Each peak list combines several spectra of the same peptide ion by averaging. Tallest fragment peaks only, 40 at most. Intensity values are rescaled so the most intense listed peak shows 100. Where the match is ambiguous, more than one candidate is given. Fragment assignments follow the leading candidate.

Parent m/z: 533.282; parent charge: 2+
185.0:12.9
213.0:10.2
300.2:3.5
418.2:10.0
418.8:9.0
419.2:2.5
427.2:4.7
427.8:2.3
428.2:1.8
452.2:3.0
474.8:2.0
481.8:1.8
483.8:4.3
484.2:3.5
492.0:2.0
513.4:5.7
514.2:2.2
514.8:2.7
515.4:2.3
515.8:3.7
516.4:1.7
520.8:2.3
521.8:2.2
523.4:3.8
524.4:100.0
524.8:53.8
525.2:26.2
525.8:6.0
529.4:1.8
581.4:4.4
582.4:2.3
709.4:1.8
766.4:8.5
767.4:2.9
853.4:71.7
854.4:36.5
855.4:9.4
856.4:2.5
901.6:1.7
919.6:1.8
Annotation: 452.2: y_4, 581.4: y_5 +E, 709.4: y_6 +Q, 766.4: y_7 +G, 853.4: y_8 +S, 427.2: y_8^2, 483.8: y_9^2 +L, 213.0: b_2 +VL, 300.2: b_3 +S, 418.2: y_8-H2O^2, 474.8: y_9-H2O^2, 524.4: precursor-H2O^2, 767.4: y_7 iso1, 854.4: y_8 iso1
Rank 1: VLSGQEYAAK (prob. 0.99)
Theoretical neutral mass: 1064.5502 Da
Share of listed intensity explained: 61%

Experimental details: Origin (species): Danio rerio. Which fragmentation method? CID. Low-resolution MS/MS; allow 0.5 m/z on fragment masses.